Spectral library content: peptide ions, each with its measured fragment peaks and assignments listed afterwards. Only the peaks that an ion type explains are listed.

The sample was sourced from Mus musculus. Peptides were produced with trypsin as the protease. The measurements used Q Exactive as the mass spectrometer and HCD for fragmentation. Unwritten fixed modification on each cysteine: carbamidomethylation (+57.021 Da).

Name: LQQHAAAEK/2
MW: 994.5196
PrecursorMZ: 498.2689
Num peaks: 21
84.045 11 Imm-E-H2O
84.081 32 Imm-K-NH3
86.097 100 Imm-L/I
101.071 12 Imm-Q
102.055 7 Imm-E
110.072 36 Imm-H
129.102 35 y(1)-H2O+
130.086 9 y(1)-NH3+
147.113 22 y(1)+
214.155 6 a(2)+
225.124 10 b(2)-NH3+
242.150 41 b(2)+
370.209 7 b(3)+
432.720 9 y(8)-H2O++
433.215 24 y(8)-NH3++
441.726 10 y(8)++
489.755 8 prec-NH3++
626.323 6 y(6)+
736.380 5 y(7)-H2O+
737.364 11 y(7)-NH3+
754.385 14 y(7)+
Estimated probability: 98%

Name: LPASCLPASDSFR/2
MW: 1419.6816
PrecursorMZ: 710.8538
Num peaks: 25
120.081 15 Imm-F
141.102 13 internal PA-CO
169.097 17 internal PA
175.120 16 y(1)+
183.150 30 a(2)+
211.144 33 b(2)+
248.070 5 internal SC
256.129 12 internal PAS
282.182 12 b(3)+
351.202 6 b(4)-H2O+
369.213 7 b(4)+
409.220 16 y(3)+
416.157 11 internal PASC
501.250 7 a(5)+
511.233 5 b(5)-H2O+
529.244 15 b(5)+
614.333 10 a(6)+
642.327 10 b(6)+
645.300 6 y(12)-H2O++
654.309 42 y(12)++
779.370 100 y(7)+
892.452 19 y(8)+
1052.484 18 y(9)+
1139.519 31 y(10)+
1210.552 27 y(11)+
Estimated probability: 99%

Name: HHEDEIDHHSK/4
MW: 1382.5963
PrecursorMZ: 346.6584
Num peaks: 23
102.055 28 Imm-E
110.072 100 Imm-H
129.102 46 y(1)-H2O+
130.086 19 y(1)-NH3+
138.066 9 b(2)++
147.113 46 y(1)+
186.106 9 y(3)++
216.134 7 y(2)-H2O+
217.083 5 internal ED-CO
225.099 9 internal HS
234.145 23 y(2)+
245.076 5 internal ED
247.130 5 a(2)+
253.094 4 internal DH
254.635 10 y(4)++
260.101 12 b(4)++
275.126 34 b(2)+
324.622 5 b(5)++
371.203 5 y(3)+
386.157 5 b(3)-H2O+
424.205 5 y(7)-H2O++
519.193 5 b(4)+
648.234 8 b(5)+
Estimated probability: 99%